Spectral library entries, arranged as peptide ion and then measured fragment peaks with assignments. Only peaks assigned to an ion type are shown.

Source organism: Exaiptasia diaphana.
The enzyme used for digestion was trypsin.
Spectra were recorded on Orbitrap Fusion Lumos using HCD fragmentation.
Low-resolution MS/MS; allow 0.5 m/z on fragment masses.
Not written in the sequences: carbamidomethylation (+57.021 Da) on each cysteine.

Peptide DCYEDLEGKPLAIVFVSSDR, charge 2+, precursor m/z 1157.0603
136.02=230 = immonium Y
175.04=221 = y1
258.09=560 = b2-H2O
276.04=233 = b2
464.15=203 = y4
683.08=354 = b5
684.12=182 = b5 iso1
710.21=219 = y6
796.09=167 = b6
809.38=236 = y7
816.27=511 = y15(2+)
922.35=165 = y8
1203.54=999 = y11
1388.63=163 = y13
Est. probability: 0.99